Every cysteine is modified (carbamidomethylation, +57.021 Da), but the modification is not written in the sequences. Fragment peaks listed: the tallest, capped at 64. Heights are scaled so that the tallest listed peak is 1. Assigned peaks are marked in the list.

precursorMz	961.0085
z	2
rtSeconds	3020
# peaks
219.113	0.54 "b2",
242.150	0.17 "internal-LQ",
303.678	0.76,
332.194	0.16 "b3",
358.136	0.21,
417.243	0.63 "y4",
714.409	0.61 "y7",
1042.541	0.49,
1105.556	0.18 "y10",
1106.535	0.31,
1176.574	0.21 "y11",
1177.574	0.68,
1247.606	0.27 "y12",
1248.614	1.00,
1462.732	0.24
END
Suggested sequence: FALQTLAADEFPTVAQAK - fairly confident, 90%
Modified residues: none
Calculated monoisotopic mass: 1919.9993 Da
Precursor mass error: +1.6 ppm
Bond coverage: 7 of 17
Order not shown by the fragments: F1-A2, Q4-L6, D9-F11, P12-V14, A15-K18

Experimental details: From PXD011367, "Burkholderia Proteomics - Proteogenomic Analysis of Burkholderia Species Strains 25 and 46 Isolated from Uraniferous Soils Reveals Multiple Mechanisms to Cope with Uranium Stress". This sample is of Burkholderia sp. H5.7(2011) origin. The sample: strain: SRS-46; genome: SAMN08567954; material: cells; treatment: untreated (no uranium); dose: 0 µM uranium; time: 1 day; medium: 4 M medium with 0.04% yeast extract. The peptides result from digestion with trypsin. Note that the instrument was Q Exactive.